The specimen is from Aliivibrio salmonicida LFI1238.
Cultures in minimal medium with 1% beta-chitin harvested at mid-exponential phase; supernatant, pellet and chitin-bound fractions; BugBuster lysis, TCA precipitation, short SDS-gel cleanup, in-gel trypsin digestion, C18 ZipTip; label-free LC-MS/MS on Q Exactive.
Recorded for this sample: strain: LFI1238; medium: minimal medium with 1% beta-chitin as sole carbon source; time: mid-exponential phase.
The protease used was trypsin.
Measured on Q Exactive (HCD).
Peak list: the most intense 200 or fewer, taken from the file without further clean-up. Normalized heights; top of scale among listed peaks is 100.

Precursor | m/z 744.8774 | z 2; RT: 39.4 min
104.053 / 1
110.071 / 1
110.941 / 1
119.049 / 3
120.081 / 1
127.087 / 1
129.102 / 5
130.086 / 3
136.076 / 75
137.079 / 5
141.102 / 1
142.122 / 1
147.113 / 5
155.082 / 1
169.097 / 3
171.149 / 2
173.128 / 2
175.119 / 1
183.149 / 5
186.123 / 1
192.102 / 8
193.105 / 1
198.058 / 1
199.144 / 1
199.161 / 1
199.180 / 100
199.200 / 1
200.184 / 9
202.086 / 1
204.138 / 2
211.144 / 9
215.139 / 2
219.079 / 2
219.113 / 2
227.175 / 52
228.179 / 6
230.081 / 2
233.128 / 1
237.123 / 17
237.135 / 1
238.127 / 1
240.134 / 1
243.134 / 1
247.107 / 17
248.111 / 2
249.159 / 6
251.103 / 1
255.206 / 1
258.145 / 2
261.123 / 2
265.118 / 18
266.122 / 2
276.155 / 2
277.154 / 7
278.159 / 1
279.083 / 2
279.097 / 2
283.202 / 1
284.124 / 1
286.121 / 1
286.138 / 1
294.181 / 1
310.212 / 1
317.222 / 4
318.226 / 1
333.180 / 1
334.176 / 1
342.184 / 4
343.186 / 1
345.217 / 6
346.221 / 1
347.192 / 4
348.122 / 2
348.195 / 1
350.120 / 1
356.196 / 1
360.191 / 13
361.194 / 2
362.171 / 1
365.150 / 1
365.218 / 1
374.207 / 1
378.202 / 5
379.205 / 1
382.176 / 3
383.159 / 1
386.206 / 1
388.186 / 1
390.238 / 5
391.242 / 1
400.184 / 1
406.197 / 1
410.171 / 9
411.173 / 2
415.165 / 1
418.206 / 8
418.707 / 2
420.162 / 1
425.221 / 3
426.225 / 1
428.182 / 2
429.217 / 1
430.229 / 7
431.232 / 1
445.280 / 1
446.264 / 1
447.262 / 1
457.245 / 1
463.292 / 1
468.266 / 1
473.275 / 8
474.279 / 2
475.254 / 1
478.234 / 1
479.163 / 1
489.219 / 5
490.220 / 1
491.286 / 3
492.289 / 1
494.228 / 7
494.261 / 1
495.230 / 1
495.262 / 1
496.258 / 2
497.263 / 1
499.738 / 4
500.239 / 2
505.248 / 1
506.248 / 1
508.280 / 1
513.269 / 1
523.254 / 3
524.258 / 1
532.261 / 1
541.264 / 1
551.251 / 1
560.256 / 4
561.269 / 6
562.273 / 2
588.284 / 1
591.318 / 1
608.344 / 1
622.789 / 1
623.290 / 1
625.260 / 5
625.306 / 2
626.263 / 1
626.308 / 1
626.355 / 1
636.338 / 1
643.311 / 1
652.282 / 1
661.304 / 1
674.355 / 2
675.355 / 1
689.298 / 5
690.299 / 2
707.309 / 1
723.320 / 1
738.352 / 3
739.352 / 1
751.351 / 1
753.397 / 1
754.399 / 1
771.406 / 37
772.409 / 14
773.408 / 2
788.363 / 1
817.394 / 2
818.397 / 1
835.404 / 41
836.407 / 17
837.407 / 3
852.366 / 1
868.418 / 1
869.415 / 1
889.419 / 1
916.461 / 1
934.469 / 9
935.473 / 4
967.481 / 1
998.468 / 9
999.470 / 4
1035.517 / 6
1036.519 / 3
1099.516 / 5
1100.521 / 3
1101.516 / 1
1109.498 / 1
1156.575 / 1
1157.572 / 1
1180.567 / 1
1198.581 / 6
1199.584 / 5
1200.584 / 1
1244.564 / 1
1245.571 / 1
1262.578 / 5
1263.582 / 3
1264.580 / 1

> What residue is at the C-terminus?
Lysine [K].

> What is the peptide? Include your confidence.
LIYTYPLMM[Oxidation]AEK [high, 98%]

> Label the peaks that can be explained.
104.053 → M immonium
129.102 → y1-H2O
130.086 → y1-NH3
136.076 → Y immonium
137.079 → Y immonium 13C
147.113 → y1
183.149 → internal-PL-CO
199.180 → a2
200.184 → a2 13C
211.144 → internal-PL
219.079 → internal-M[Oxidation]A
227.175 → b2
228.179 → b2 13C
233.128 → internal-YP-CO
237.123 → internal-YT-CO
238.127 → internal-YT-CO 13C
247.107 → internal-YT-H2O
248.111 → internal-YT-H2O 13C
249.159 → internal-IY-CO
258.145 → y2-H2O
261.123 → internal-YP
265.118 → internal-YT
266.122 → internal-YT 13C
276.155 → y2
277.154 → internal-IY
278.159 → internal-IY 13C
279.083 → internal-MM[Oxidation]
342.184 → internal-PLM
343.186 → internal-PLM 13C
347.192 → y3
348.122 → internal-M[Oxidation]AE
348.195 → y3 13C
350.120 → internal-MM[Oxidation]A
360.191 → internal-IYT-H2O
361.194 → internal-IYT-H2O 13C
362.171 → internal-TYP
374.207 → internal-YPL
378.202 → internal-IYT
379.205 → internal-IYT 13C
386.206 → y7-CH4SO 2+
390.238 → b3
391.242 → b3 13C
410.171 → internal-YTY-H2O
411.173 → internal-YTY-H2O 13C
418.206 → y7 2+
418.707 → y7 2+ 13C
428.182 → internal-YTY
430.229 → y4-CH4SO
431.232 → y4-CH4SO 13C
463.292 → a4
473.275 → b4-H2O
474.279 → b4-H2O 13C
475.254 → internal-TYPL
479.163 → internal-MM[Oxidation]AE
489.219 → internal-PLMM[Oxidation]
490.220 → internal-PLMM[Oxidation] 13C
491.286 → b4
492.289 → b4 13C
494.228 → y4
495.230 → y4 13C
499.738 → y8 2+
500.239 → y8 2+ 13C
505.248 → internal-YPLM
506.248 → internal-YPLM 13C
541.264 → internal-IYTY
560.256 → internal-PLMM[Oxidation]A
561.269 → y5-CH4SO
562.273 → y5-CH4SO 13C
622.789 → y10-H2O 2+
623.290 → y10-H2O 2+ 13C
636.338 → b5-H2O
674.355 → y6-CH4SO
675.355 → y6-CH4SO 13C
689.298 → internal-PLMM[Oxidation]AE
690.299 → internal-PLMM[Oxidation]AE 13C
738.352 → y6
739.352 → y6 13C
771.406 → y7-CH4SO
772.409 → y7-CH4SO 13C
773.408 → y7-CH4SO 13C2
817.394 → y7-H2O
818.397 → y7-H2O 13C
835.404 → y7
836.407 → y7 13C
837.407 → y7 13C2
934.469 → y8-CH4SO
935.473 → y8-CH4SO 13C
998.468 → y8
999.470 → y8 13C
1035.517 → y9-CH4SO
1036.519 → y9-CH4SO 13C
1099.516 → y9
1100.521 → y9 13C
1101.516 → y9 13C2
1198.581 → y10-CH4SO
1199.584 → y10-CH4SO 13C
1200.584 → y10-CH4SO 13C2
1244.564 → y10-H2O
1245.571 → y10-H2O 13C
1262.578 → y10
1263.582 → y10 13C
1264.580 → y10 13C2

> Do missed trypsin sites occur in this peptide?
Zero.

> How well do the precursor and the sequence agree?
Computed m/z 744.8775, giving -0.1 ppm error.

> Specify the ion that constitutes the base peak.
That peak, m/z 199.180, is a2: the first 2 residues (LI), charge 1+, minus CO.

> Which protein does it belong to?
Putative outer membrane protein (VSAL_I0165, B6EPC2), residues 149 to 160.